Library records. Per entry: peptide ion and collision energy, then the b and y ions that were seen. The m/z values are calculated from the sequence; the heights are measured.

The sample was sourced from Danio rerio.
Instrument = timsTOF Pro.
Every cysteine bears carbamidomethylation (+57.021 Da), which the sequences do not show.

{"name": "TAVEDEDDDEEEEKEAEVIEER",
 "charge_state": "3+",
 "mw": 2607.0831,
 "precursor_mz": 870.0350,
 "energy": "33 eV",
 "peak_list": [[272.160, 41.7, "b3"], [304.162, 10.7, "y2"], [401.203, 52.4, "b4"], [433.204, 54.8, "y3"], [516.230, 90.5, "b5"], [546.288, 26.2, "y4"], [645.273, 25.0, "b6"], [745.354, 50.0, "y12(2+)"], [760.300, 41.7, "b7"], [774.399, 11.9, "y6"], [867.389, 14.3, "y14(2+)"], [924.903, 22.6, "y15(2+)"], [982.416, 48.8, "y16(2+)"], [1046.938, 26.2, "y17(2+)"], [1104.451, 100.0, "y18(2+)"], [1168.972, 10.7, "y19(2+)"], [1218.506, 22.6, "y20(2+)"]]}

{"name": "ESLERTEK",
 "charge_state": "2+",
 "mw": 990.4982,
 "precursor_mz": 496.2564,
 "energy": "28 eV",
 "peak_list": [[276.155, 100.0, "y2"], [330.166, 51.0, "b3"], [377.203, 38.8, "y3"], [533.304, 29.6, "y4"], [615.310, 23.5, "b5"], [662.347, 74.5, "y5"], [716.357, 23.5, "b6"], [775.431, 79.6, "y6"], [845.400, 20.4, "b7"], [862.463, 46.9, "y7"]]}

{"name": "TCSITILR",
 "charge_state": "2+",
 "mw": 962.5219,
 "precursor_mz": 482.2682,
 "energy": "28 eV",
 "peak_list": [[262.086, 11.0, "b2"], [288.203, 4.3, "y2"], [349.118, 8.1, "b3"], [401.287, 11.0, "y3"], [462.202, 6.4, "b4"], [502.335, 45.5, "y4"], [563.249, 2.6, "b5"], [615.419, 27.8, "y5"], [702.451, 100.0, "y6"], [862.482, 15.5, "y7"]]}

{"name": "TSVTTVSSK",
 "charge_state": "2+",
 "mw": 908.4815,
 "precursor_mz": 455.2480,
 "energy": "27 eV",
 "peak_list": [[189.087, 3.5, "b2"], [234.145, 3.9, "y2"], [288.155, 1.4, "b3"], [321.177, 37.5, "y3"], [389.203, 12.7, "b4"], [420.245, 61.8, "y4"], [521.293, 25.5, "y5"], [622.341, 100.0, "y6"], [721.409, 92.3, "y7"], [808.441, 31.8, "y8"]]}

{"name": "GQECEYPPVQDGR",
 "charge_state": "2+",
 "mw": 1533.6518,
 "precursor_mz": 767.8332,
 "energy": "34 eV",
 "peak_list": [[232.140, 21.8, "y2"], [315.130, 19.9, "b3"], [347.167, 31.4, "y3"], [475.161, 19.9, "b4"], [475.226, 23.0, "y4"], [574.294, 13.8, "y5"], [604.203, 9.2, "b5"], [671.347, 22.2, "y6"], [767.266, 17.2, "b6"], [768.400, 100.0, "y7"], [864.319, 10.0, "b7"], [931.463, 16.5, "y8"], [1060.440, 4.2, "b9"], [1060.506, 3.4, "y9"], [1188.499, 3.4, "b10"], [1220.536, 7.3, "y10"]]}

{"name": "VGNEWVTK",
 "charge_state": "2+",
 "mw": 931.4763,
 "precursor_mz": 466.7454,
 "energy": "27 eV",
 "peak_list": [[248.160, 34.7, "y2"], [347.229, 36.5, "y3"], [400.183, 47.5, "b4"], [533.308, 21.2, "y4"], [586.262, 33.1, "b5"], [662.351, 78.8, "y5"], [685.330, 56.8, "b6"], [776.394, 27.1, "y6"], [786.378, 27.1, "b7"], [833.415, 100.0, "y7"]]}

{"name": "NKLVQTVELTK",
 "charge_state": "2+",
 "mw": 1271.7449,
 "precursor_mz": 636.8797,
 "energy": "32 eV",
 "peak_list": [[243.145, 47.7, "b2"], [248.160, 30.9, "y2"], [356.229, 100.0, "b3"], [361.245, 47.0, "y3"], [455.298, 50.3, "b4"], [490.287, 28.9, "y4"], [583.356, 21.5, "b5"], [589.356, 26.2, "y5"], [684.404, 17.4, "b6"], [690.403, 24.8, "y6"], [783.472, 12.1, "b7"], [818.462, 37.6, "y7"], [912.515, 16.1, "b8"], [917.530, 30.2, "y8"], [1025.599, 14.8, "b9"], [1030.614, 32.2, "y9"], [1158.709, 12.8, "y10"]]}

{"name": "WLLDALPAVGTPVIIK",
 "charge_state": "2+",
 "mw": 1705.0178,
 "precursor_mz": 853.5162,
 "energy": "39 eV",
 "peak_list": [[260.197, 4.2, "y2"], [300.171, 24.4, "b2"], [373.281, 8.7, "y3"], [413.255, 12.0, "b3"], [472.349, 3.4, "y4"], [528.282, 18.1, "b4"], [569.402, 29.3, "y5"], [599.319, 54.1, "b5"], [670.450, 6.8, "y6"], [712.403, 46.2, "b6"], [727.471, 22.1, "y7"], [809.456, 3.9, "b7"], [826.540, 7.4, "y8"], [880.493, 1.0, "b8"], [897.577, 6.8, "y9"], [979.561, 4.8, "b9"], [994.630, 100.0, "y10"], [1036.583, 1.1, "b10"], [1107.714, 14.4, "y11"], [1137.630, 2.4, "b11"], [1178.751, 1.8, "y12"], [1293.778, 7.1, "y13"], [1333.751, 5.6, "b13"], [1406.862, 1.9, "y14"]]}

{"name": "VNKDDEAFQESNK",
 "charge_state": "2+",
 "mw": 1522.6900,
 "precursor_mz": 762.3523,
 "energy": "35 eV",
 "peak_list": [[261.156, 56.0, "y2"], [342.214, 62.0, "b3"], [348.188, 100.0, "y3"], [457.241, 74.0, "b4"], [477.230, 91.0, "y4"], [572.267, 50.0, "b5"], [605.289, 44.0, "y5"], [701.310, 28.0, "b6"], [752.357, 43.0, "y6"], [772.347, 30.0, "b7"], [823.394, 49.0, "y7"], [919.416, 30.0, "b8"], [952.437, 9.0, "y8"], [1047.474, 39.0, "b9"], [1067.464, 10.0, "y9"], [1176.517, 9.0, "b10"], [1182.491, 27.0, "y10"]]}

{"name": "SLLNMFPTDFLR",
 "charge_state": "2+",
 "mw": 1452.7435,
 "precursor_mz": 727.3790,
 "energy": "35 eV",
 "peak_list": [[201.123, 11.3, "b2"], [288.203, 37.1, "y2"], [314.207, 64.9, "b3"], [428.250, 10.3, "b4"], [435.271, 56.7, "y3"], [550.298, 32.0, "y4"], [559.291, 80.4, "b5"], [651.346, 48.5, "y5"], [706.359, 100.0, "b6"], [748.399, 85.5, "y6"], [803.412, 23.7, "b7"], [895.467, 82.5, "y7"], [904.460, 20.6, "b8"], [1026.508, 84.5, "y8"], [1140.551, 52.6, "y9"], [1253.635, 26.8, "y10"]]}

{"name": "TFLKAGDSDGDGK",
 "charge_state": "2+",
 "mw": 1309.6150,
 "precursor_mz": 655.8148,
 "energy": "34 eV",
 "peak_list": [[249.123, 48.6, "b2"], [319.161, 38.6, "y3"], [362.207, 60.0, "b3"], [376.183, 98.6, "y4"], [490.302, 100.0, "b4"], [561.340, 12.9, "b5"], [578.242, 65.7, "y6"], [618.361, 12.9, "b6"], [750.290, 81.4, "y8"], [821.327, 98.6, "y9"], [935.447, 34.3, "b9"], [949.422, 44.3, "y10"], [1062.506, 55.7, "y11"], [1107.495, 55.7, "b11"], [1164.517, 27.1, "b12"]]}

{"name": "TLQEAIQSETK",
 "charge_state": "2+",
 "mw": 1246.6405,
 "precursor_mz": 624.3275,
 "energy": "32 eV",
 "peak_list": [[215.139, 7.7, "b2"], [248.160, 10.3, "y2"], [343.198, 24.2, "b3"], [377.203, 21.7, "y3"], [464.235, 66.0, "y4"], [472.240, 32.0, "b4"], [543.277, 12.4, "b5"], [592.294, 100.0, "y5"], [656.361, 4.6, "b6"], [705.378, 38.1, "y6"], [776.415, 72.2, "y7"], [784.420, 4.6, "b7"], [905.457, 44.3, "y8"], [1000.495, 5.7, "b9"], [1033.516, 20.6, "y9"]]}